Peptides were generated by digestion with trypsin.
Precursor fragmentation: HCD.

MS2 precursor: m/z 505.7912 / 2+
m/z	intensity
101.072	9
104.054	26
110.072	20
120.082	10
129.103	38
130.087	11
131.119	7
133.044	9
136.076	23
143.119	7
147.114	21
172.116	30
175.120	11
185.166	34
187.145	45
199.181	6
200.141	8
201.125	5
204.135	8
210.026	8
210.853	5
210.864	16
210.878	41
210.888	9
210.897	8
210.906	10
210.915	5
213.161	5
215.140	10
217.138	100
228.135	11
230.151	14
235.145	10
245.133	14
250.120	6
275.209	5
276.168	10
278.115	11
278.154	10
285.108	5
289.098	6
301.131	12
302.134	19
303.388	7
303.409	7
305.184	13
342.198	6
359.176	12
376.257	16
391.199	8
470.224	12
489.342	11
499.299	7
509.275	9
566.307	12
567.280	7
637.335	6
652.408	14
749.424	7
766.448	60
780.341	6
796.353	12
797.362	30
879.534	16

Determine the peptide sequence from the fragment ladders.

Precursor m/z 505.7912, charge 2+, neutral mass 1009.568 Da.

The y ions, taken from the C-terminus, build up from water plus a proton (19.018):
y1 147.114: +128.096 = K
y2 275.209: +128.095 = K
y3 376.257: +101.048 = T
y4 489.342: +113.085 = L/I
y5 652.408: +163.066 = Y
y6 766.448: +114.040 = N
y7 879.534: +113.086 = L/I
Mass difference, last y ion to MH+: 131.04 = M

Start at 1.007 (a proton) and follow the b series from the N-terminus:
b2 245.133: +244.126 = maybe F + P, or L/I + M; order not shown
b3 359.176: +114.043 = N

The peptide assignment is MINYITKK, for which the calculated mass is 1009.563 Da. The ladders do not distinguish L from I.

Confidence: 99%
Peak labels: a2 (217.138), y6 (766.448), y1-H2O (129.103), M immonium (104.054), Y immonium (136.076), y1 (147.114), y7 (879.534), y3 (376.257), y5 (652.408), b2 (245.133), b3 (359.176), y1-NH3 (130.087), y4 (489.342), INY internal (391.199), y6-NH3 (749.424), y2 (275.209)